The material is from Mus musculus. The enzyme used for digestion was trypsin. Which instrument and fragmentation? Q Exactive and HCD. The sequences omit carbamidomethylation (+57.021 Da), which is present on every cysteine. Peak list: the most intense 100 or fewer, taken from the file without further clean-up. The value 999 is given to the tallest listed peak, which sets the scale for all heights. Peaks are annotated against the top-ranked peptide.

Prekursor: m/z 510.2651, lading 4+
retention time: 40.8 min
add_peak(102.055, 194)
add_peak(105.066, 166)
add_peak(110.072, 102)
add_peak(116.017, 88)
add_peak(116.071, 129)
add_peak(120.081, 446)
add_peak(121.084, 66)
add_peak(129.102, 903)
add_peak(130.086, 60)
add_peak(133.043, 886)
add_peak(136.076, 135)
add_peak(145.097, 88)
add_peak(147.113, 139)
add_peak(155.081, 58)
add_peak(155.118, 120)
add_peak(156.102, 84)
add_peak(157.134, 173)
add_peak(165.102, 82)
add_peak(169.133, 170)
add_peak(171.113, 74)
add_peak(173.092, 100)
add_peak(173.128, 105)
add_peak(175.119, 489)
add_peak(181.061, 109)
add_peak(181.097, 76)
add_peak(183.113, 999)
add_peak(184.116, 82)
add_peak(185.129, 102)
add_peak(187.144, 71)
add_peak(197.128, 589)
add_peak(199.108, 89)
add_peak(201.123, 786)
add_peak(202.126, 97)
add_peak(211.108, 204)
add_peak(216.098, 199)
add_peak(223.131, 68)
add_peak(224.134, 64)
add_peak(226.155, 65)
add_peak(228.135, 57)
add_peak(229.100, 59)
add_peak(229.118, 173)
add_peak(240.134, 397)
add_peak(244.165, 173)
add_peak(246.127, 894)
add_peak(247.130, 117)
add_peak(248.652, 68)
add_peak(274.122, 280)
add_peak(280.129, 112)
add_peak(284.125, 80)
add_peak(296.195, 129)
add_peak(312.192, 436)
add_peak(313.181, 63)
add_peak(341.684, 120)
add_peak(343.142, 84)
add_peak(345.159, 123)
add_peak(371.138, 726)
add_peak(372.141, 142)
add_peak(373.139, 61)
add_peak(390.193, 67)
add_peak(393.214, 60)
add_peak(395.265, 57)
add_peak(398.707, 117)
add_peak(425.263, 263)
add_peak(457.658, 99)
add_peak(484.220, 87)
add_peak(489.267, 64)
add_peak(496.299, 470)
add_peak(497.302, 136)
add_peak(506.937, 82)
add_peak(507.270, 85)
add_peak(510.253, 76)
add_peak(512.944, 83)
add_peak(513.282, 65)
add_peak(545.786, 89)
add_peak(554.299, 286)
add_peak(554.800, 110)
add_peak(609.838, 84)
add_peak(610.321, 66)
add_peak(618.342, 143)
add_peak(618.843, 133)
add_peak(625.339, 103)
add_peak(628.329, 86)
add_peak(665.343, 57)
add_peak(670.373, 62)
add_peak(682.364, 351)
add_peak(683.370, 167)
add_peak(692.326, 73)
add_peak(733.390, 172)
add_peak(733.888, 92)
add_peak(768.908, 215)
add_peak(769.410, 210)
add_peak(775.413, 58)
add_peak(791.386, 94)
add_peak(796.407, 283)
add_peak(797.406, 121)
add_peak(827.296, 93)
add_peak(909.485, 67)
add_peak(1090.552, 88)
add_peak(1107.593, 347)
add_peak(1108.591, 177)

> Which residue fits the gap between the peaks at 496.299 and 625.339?
The peaks are 129.040 apart, matching glutamate (E) with residue mass 129.043.

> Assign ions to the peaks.
a1 at 102.055; immonium H at 110.072; immonium C(cam) at 133.043; y1 at 175.119; a2 at 201.123; a2 13C at 202.126; b2-H2O at 211.108; b2 at 229.118; y4 2+ at 248.652; int PTI at 312.192; y6 2+ at 341.684; int CLA at 345.159; b3-H2O at 371.138; b3-H2O 13C at 372.141; y7-NH3 2+ at 390.193; y7 2+ at 398.707; y3 at 425.263; b4-H2O at 484.220; y13 3+ at 489.267; y4 at 496.299; y4 13C at 497.302; y14 3+ at 512.944; y14 3+ 13C at 513.282; y10-NH3 2+ at 545.786; y10 2+ at 554.299; y10 2+ 13C at 554.800; y11-NH3 2+ at 609.838; y11 2+ at 618.342; y11 2+ 13C at 618.843; y5 at 625.339; y6-NH3 at 665.343; y6 at 682.364; y6 13C at 683.370; y13 2+ at 733.390; y13 2+ 13C at 733.888; y14 2+ at 768.908; y14 2+ 13C at 769.410; y7 at 796.407; y7 13C at 797.406; y8 at 909.485; y10-NH3 at 1090.552; y10 at 1107.593; y10 13C at 1108.591

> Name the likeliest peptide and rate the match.
EVCLATEKPTINGEAIHR [high, 99%]

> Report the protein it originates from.
DNA mismatch repair protein Msh6 (Msh6, P54276), residues 1333 to 1350.

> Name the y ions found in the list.
y1, y3, y4, y5, y6, y7, y8, y10, y11, y13 and y14.